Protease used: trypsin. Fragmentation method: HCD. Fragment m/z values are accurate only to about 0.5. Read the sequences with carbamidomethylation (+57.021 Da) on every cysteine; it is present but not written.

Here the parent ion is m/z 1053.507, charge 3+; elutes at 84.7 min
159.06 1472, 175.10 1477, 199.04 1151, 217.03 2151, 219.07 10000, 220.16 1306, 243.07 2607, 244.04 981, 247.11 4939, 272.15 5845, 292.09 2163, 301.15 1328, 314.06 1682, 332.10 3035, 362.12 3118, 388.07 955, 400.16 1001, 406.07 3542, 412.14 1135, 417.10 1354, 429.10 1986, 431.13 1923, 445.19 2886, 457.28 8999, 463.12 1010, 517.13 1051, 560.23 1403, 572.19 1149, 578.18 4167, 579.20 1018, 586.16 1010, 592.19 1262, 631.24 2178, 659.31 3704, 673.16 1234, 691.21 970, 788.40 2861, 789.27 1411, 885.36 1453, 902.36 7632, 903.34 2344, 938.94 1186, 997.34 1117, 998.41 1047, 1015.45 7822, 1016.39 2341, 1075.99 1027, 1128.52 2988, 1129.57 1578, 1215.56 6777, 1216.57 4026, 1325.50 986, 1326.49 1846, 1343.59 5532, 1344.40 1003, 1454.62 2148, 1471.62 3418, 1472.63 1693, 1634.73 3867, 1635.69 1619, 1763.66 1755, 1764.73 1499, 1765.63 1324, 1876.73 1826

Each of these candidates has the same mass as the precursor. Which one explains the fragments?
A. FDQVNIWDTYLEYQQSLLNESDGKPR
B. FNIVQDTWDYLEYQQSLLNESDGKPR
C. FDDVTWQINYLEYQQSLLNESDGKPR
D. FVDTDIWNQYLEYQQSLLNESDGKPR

Option D.

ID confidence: high
Assignments: immonium W at 159.06; y(1) at 175.10; a(2) at 219.07; b(2) at 247.11; y(2) at 272.15; b(3) at 362.12; y(3) at 400.16; b(4)-H2O at 445.19; y(4) at 457.28; b(4) at 463.12; b(5)-H2O or b(9)++ at 560.23; y(5) at 572.19; b(5) at 578.18; b(5) isotope at 579.20; y(6) at 659.31; b(6)-H2O at 673.16; b(6) at 691.21; y(7) at 788.40; y(7) isotope at 789.27; y(8)-NH3 at 885.36; y(8) at 902.36; y(8) isotope at 903.34; y(16)++ at 938.94; y(9) at 1015.45; y(9) isotope at 1016.39; y(18)-NH3++ or y(18)-H2O++ at 1075.99; y(10) at 1128.52; y(10) isotope at 1129.57; y(11) at 1215.56; y(11) isotope at 1216.57; y(12) at 1343.59; y(12) isotope at 1344.40; y(13)-NH3 at 1454.62; y(13) at 1471.62; y(13) isotope at 1472.63; y(14) at 1634.73; y(14) isotope at 1635.69; y(15) at 1763.66; y(15) isotope at 1764.73; y(16) at 1876.73